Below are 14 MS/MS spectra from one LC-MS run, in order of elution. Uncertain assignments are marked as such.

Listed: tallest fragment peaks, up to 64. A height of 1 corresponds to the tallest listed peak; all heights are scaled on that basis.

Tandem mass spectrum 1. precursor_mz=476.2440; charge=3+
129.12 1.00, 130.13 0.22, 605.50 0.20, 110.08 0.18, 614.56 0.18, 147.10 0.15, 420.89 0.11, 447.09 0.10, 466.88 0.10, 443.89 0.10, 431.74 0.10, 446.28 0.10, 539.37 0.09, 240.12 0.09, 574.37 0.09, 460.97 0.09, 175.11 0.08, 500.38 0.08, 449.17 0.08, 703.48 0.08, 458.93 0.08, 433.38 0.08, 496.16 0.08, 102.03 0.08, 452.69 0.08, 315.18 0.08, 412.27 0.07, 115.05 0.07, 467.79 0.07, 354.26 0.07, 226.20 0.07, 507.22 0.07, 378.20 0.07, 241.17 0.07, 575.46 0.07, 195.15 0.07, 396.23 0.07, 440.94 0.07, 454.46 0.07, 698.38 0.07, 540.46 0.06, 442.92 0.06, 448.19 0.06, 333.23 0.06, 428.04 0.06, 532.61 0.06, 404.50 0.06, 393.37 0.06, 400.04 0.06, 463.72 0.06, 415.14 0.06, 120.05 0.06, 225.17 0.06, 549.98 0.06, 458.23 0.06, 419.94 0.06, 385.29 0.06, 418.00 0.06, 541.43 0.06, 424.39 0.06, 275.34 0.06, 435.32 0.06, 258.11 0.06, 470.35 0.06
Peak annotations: 147.10 is y1; 333.23 is y3; 446.28 is y4; 574.37 is y5; 703.48 is y6; 420.89 is y7(2+); 549.98 is y9(2+); 614.56 is y10(2+); 458.23 is b4; 129.12 is y1-H2O; 315.18 is y3-H2O; 605.50 is y10-H2O(2+); 110.08 is imm H
Matches:
- AKEEEHEKLGEK: near certain, 99%
Theoretical neutral mass: 1425.7100 Da | Backbone bonds with an ion: 9 of 11 | Protein match: Calpastatin (Cast, P51125) | Protein's organism: Mus musculus | Neutral mass: 1425.710 Da

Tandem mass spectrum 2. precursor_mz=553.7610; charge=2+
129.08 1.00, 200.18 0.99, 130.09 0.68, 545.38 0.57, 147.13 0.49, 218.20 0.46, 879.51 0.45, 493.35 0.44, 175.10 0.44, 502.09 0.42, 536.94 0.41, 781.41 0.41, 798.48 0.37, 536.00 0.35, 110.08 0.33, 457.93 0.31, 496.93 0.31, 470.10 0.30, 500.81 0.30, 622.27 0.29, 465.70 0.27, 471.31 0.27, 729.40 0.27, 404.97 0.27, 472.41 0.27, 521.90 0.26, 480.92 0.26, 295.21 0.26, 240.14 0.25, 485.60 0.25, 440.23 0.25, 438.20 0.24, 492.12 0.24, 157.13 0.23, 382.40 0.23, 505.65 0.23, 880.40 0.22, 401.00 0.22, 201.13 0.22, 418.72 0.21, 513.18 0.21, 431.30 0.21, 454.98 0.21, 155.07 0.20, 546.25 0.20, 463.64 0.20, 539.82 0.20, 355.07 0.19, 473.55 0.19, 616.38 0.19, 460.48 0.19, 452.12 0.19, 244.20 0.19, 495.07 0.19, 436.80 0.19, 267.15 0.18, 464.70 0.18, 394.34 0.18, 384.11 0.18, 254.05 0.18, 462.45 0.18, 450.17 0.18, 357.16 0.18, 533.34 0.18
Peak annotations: 147.13 is y1; 879.51 is y7; 440.23 is y7(2+); 357.16 is b3; 129.08 is y1-H2O; 244.20 is y2-NH3; 200.18 is a2; 880.40 is y7 iso1
Matches:
- KVENEDMNK: long shot, 35%
Neutral mass: 1105.507 Da

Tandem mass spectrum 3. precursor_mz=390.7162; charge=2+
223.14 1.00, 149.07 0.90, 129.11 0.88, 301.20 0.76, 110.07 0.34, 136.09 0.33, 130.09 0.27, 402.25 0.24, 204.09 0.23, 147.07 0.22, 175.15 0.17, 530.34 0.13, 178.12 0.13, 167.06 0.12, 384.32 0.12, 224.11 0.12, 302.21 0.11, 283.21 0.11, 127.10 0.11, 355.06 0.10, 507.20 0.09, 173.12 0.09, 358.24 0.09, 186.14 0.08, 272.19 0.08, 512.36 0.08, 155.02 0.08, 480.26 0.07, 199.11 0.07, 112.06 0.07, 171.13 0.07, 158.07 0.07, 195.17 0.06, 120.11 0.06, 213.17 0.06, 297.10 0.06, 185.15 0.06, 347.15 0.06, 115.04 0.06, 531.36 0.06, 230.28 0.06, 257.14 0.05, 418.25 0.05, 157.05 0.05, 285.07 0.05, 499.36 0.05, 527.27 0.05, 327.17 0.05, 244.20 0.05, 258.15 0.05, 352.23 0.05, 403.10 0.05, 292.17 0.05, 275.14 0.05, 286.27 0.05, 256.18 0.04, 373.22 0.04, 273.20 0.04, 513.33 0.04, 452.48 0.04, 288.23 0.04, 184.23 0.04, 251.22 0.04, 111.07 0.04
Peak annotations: 147.07 is y1; 204.09 is y2; 301.20 is y3; 402.25 is y4; 530.34 is y5; 480.26 is b4; 129.11 is y1-H2O; 186.14 is y2-H2O; 283.21 is y3-H2O; 512.36 is y5-H2O; 223.14 is a2; 136.09 is imm Y; 403.10 is y4 iso1; 531.36 is y5 iso1
Matches:
- SYKTPGK: very likely, 95%
Theoretical neutral mass: 779.4178 Da | Backbone bonds with an ion: 5 of 6 | Protein match: Nexilin (Nexn, Q7TPW1) | Protein's organism: Mus musculus | Neutral mass: 779.418 Da

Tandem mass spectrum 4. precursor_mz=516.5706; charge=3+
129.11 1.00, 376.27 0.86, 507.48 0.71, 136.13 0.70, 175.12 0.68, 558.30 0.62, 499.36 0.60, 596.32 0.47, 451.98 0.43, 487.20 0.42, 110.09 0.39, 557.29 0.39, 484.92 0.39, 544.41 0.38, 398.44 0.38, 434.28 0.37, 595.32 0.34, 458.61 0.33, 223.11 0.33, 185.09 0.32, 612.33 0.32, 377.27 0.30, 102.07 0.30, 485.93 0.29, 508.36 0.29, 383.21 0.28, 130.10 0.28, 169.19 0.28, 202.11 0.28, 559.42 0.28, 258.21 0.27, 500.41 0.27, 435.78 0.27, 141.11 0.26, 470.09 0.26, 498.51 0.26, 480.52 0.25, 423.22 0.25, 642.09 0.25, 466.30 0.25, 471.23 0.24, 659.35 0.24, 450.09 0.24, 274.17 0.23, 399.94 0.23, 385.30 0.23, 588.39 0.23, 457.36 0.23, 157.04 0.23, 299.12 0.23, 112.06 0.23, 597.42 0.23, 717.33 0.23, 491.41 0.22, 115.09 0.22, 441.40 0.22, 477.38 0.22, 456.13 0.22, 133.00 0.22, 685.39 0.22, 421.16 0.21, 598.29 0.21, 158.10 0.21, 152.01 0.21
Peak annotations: -
Matches: none found
Neutral mass: 1546.690 Da

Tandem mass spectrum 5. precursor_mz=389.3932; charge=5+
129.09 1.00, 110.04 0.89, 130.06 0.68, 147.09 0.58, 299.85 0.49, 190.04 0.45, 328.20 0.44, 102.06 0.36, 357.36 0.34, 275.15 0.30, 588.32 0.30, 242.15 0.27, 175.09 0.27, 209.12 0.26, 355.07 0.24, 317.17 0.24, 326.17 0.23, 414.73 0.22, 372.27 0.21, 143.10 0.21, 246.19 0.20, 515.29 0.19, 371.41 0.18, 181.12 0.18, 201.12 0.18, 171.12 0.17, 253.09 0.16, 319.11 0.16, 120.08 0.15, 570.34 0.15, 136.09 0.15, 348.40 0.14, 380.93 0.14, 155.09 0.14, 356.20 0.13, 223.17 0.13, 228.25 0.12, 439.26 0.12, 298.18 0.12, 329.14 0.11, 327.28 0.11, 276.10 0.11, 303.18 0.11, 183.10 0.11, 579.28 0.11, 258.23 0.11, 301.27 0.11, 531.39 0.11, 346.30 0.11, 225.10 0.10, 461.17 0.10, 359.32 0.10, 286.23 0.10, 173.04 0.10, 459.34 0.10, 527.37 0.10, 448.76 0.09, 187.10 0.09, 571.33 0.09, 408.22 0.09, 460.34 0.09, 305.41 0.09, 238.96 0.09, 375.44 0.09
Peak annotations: 147.09 is y1; 246.19 is y2; 317.17 is y3; 588.32 is y10(2+); 209.12 is b2; 299.85 is b5(2+); 129.09 is y1-H2O; 328.20 is b3-H2O; 181.12 is a2; 110.04 is imm H
Matches:
- HAHHDLGRESEEEVAVK: near certain, 98%
Theoretical neutral mass: 1941.9293 Da | Backbone bonds with an ion: 6 of 16 | Protein match: Histidine rich calcium binding protein (Hrc, G5E8J6) | Protein's organism: Mus musculus | Neutral mass: 1941.930 Da

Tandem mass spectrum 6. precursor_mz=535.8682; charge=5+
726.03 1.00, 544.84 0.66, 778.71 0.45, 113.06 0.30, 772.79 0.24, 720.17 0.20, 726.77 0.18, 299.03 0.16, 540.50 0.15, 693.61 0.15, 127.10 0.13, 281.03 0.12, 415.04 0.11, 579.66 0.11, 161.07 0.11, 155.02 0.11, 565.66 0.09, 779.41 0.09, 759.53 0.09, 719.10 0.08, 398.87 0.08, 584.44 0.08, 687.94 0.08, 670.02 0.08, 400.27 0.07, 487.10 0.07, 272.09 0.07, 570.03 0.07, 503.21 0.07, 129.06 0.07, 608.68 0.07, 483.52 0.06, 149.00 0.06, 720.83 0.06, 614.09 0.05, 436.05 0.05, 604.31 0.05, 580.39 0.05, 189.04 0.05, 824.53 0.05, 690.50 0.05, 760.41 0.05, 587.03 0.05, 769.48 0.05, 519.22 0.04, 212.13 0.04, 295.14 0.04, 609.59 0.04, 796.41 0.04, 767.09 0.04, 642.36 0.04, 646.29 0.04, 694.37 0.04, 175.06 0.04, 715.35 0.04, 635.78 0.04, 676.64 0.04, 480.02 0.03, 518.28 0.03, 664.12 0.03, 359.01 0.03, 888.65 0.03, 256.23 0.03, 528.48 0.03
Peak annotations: -
Matches: no confident match
Neutral mass: 2674.305 Da

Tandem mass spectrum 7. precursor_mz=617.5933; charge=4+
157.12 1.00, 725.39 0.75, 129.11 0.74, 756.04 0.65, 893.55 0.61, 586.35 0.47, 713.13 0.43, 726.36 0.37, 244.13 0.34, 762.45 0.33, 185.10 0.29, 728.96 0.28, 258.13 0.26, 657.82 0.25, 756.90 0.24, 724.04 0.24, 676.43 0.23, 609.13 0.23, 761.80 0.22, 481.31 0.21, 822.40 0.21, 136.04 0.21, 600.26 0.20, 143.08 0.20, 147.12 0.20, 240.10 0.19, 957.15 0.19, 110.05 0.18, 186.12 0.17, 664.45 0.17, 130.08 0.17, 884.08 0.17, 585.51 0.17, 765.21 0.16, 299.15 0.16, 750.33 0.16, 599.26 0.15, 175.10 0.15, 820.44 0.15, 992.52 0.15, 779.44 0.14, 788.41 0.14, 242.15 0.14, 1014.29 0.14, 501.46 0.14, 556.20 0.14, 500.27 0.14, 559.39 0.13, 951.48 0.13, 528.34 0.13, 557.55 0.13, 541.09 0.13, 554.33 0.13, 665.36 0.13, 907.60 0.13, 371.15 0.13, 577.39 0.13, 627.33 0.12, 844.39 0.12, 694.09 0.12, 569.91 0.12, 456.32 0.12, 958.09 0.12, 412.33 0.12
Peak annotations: -
Matches: unassigned
Neutral mass: 2466.344 Da

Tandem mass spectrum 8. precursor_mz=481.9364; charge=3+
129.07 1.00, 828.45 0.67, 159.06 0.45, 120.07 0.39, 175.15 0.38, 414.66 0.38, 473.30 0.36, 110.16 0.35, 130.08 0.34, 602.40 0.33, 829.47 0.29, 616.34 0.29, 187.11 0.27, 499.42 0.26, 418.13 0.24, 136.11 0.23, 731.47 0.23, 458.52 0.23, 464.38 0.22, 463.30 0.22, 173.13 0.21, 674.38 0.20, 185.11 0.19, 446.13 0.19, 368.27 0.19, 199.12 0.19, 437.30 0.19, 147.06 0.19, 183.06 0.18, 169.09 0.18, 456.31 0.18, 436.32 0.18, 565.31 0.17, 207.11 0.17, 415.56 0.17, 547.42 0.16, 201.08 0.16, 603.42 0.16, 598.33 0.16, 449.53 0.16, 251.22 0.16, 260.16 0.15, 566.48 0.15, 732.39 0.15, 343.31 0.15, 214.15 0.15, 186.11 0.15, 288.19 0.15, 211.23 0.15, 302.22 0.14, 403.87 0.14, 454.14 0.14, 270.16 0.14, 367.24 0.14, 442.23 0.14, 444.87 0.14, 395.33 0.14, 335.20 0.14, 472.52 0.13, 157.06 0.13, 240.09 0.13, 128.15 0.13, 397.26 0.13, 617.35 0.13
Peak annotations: 175.15 is y1; 288.19 is y2; 473.30 is y4; 602.40 is y5; 731.47 is y6; 828.45 is y7; 414.66 is y7(2+); 616.34 is b5; 270.16 is y2-H2O; 456.31 is y4-NH3; 598.33 is b5-H2O; 159.06 is imm W; 603.42 is y5 iso1; 617.35 is b5 iso1; 829.47 is y7 iso1
Matches:
- KTVTWPEEGKLR: very likely, 95%
Theoretical neutral mass: 1442.7882 Da | Backbone bonds with an ion: 6 of 11 | Protein match: Serine/threonine-protein phosphatase 1 regulatory subunit 10 (Ppp1r10, Q80W00) | Protein's organism: Mus musculus | Neutral mass: 1442.787 Da

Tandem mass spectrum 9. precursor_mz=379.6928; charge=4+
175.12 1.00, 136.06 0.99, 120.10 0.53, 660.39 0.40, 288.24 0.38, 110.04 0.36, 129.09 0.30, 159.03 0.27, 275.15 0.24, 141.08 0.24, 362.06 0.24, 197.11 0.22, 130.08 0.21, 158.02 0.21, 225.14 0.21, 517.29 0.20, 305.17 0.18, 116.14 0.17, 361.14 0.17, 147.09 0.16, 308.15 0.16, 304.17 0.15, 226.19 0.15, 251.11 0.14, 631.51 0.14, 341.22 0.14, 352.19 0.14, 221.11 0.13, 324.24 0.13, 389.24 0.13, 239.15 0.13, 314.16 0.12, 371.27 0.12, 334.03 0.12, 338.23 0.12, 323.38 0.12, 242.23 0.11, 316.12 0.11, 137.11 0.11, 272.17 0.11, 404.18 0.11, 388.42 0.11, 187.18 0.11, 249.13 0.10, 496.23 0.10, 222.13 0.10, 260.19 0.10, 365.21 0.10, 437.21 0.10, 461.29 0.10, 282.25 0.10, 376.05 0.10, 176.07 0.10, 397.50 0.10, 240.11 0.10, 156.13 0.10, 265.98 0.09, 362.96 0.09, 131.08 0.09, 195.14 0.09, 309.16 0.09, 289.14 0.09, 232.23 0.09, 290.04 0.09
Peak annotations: -
Matches: none found
Neutral mass: 1514.742 Da

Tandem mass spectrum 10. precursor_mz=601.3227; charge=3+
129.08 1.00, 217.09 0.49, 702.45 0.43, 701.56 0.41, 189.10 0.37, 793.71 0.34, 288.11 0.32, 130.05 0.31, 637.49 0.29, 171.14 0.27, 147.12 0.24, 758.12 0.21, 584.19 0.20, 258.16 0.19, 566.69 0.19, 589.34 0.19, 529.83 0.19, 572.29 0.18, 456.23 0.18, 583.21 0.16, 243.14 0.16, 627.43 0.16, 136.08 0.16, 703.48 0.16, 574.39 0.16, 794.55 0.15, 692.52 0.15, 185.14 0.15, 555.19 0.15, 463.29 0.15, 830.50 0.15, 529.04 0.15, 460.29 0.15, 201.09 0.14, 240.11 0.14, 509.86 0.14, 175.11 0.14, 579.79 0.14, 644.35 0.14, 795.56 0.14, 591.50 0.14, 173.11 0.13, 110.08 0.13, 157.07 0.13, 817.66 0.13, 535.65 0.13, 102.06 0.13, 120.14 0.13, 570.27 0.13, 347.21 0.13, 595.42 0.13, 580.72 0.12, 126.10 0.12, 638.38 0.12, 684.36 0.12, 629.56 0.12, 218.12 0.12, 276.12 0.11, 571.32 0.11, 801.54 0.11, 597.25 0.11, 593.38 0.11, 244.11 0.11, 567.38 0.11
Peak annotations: -
Matches: unidentified
Neutral mass: 1800.946 Da

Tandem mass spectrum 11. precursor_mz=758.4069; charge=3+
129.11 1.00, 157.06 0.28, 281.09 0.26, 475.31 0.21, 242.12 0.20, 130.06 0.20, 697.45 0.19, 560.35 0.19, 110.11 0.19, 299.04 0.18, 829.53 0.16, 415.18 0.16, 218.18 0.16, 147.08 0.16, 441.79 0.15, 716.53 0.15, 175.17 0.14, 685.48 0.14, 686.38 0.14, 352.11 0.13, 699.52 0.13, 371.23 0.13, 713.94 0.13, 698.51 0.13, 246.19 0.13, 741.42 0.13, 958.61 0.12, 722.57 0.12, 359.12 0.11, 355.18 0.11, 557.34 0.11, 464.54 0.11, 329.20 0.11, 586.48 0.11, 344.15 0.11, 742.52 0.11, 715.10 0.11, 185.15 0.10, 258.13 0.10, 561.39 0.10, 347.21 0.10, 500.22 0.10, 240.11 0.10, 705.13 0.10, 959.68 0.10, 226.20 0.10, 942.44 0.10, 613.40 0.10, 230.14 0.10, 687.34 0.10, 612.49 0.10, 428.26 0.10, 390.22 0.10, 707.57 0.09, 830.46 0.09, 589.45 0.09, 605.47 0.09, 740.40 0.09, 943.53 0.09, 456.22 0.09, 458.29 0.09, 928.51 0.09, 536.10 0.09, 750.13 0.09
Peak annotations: -
Matches: no confident match
Neutral mass: 2272.199 Da

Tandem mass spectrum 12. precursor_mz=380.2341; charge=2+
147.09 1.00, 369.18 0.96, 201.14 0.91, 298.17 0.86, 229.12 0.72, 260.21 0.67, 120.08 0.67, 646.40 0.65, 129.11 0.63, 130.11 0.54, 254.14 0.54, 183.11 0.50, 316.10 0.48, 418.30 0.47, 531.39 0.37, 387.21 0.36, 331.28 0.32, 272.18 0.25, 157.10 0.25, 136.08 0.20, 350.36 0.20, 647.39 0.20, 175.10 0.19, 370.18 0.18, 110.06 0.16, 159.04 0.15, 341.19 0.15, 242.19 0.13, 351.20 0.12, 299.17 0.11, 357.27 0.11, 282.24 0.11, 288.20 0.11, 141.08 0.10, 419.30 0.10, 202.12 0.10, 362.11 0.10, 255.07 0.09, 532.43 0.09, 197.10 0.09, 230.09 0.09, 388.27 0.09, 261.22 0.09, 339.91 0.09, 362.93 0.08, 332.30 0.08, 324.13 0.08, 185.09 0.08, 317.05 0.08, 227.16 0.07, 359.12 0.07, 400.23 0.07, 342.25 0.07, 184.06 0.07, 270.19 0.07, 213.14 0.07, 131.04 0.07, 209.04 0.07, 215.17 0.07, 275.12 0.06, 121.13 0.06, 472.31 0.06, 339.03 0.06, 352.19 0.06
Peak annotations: 147.09 is y1; 260.21 is y2; 331.28 is y3; 418.30 is y4; 531.39 is y5; 646.40 is y6; 229.12 is b2; 342.25 is b3; 129.11 is y1-H2O; 242.19 is y2-H2O; 400.23 is y4-H2O; 201.14 is a2; 472.31 is a5; 419.30 is y4 iso1; 532.43 is y5 iso1; 647.39 is y6 iso1
Matches:
- IDLSAIK: very likely, 95%
Theoretical neutral mass: 758.4538 Da | Backbone bonds with an ion: 6 of 6 | Neutral mass: 758.454 Da

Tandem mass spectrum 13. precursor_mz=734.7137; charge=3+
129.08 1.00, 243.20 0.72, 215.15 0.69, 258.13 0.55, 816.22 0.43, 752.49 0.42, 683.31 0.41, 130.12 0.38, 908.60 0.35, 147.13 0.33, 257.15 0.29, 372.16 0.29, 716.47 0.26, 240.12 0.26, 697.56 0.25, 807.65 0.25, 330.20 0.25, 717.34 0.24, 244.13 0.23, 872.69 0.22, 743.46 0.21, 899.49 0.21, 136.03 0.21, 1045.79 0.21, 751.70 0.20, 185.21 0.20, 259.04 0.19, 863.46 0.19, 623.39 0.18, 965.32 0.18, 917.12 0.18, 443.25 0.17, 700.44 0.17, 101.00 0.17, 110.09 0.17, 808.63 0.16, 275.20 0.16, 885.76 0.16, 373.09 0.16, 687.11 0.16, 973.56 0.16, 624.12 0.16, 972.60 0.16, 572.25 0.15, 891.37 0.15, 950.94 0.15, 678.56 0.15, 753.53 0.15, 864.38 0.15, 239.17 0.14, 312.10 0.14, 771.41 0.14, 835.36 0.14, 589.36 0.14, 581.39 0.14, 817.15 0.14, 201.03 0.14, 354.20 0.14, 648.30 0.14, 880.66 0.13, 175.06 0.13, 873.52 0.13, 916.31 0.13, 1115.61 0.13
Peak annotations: -
Matches: unknown
Neutral mass: 2201.119 Da

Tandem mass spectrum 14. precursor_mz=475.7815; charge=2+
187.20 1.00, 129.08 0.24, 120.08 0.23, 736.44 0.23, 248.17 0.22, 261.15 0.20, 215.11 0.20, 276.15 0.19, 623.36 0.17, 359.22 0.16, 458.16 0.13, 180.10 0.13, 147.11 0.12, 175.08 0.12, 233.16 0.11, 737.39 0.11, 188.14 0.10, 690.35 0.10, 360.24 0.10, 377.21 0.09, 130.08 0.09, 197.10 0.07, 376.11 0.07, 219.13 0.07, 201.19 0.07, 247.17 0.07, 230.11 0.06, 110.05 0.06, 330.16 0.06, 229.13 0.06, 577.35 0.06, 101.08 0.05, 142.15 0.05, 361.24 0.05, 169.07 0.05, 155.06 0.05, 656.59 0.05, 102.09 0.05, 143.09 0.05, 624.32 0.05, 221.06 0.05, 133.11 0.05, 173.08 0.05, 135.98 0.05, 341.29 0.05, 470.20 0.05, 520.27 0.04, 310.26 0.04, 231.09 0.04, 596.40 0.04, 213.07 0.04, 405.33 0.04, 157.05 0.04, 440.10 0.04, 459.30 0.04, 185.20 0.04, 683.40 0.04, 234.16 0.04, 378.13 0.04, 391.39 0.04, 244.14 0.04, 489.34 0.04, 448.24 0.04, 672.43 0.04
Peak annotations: 147.11 is y1; 248.17 is y2; 377.21 is y3; 623.36 is y5; 736.44 is y6; 215.11 is b2; 129.08 is y1-H2O; 359.22 is y3-H2O; 197.10 is b2-H2O; 310.26 is b3-H2O; 187.20 is a2; 120.08 is imm F; 624.32 is y5 iso1; 737.39 is y6 iso1
Matches:
- TIIFVETK: very likely, 90%
Theoretical neutral mass: 949.5484 Da | Backbone bonds with an ion: 5 of 7 | Protein match: Probable ATP-dependent RNA helicase DDX17 (Ddx17, Q501J6) | Protein's organism: Mus musculus | Neutral mass: 949.548 Da

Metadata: Biological source: Mus musculus. The digestion used trypsin. Expect fragment mass errors of up to 0.5 m/z.